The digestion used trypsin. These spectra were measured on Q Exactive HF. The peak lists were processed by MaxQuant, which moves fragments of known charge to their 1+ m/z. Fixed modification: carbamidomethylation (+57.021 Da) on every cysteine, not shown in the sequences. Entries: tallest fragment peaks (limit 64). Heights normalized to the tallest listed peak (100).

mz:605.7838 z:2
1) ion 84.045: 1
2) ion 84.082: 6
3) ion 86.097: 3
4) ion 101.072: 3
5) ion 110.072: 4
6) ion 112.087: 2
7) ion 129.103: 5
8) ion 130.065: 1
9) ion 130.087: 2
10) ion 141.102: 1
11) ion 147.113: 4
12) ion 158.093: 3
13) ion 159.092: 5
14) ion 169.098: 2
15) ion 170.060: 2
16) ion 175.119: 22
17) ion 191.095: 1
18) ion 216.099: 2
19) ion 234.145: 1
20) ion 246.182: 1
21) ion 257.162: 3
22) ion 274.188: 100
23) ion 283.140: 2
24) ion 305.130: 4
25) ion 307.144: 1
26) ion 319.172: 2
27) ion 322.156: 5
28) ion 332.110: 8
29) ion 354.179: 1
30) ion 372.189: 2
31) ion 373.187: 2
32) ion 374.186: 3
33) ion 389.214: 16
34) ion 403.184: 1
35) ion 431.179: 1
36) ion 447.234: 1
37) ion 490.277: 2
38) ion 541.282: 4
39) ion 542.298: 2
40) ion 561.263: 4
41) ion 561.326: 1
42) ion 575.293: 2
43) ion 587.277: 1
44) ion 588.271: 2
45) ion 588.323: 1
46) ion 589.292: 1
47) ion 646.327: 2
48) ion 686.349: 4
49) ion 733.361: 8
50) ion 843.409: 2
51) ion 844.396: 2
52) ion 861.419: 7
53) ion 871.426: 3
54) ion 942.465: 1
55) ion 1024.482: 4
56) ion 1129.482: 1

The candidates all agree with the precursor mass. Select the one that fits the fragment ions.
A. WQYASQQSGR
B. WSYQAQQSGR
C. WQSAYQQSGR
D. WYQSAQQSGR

Pick D, WYQSAQQSGR. b and y ion matches: 6 for A, 6 for B, 5 for C and 8 for D.

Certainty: 99%
Fragment matches: y1 at 175.12, y7 at 733.36, y8 at 861.42, immonium W at 159.09, a2 at 322.16, y9 at 1024.48, y1-17 at 158.09, immonium Q at 101.07, y8-18 at 843.41, immonium R-17 at 112.09, y6 at 646.33, y8-17 at 844.40, y5 at 575.29, y3 at 319.17, immonium Q-17 at 84.05, y4 at 447.23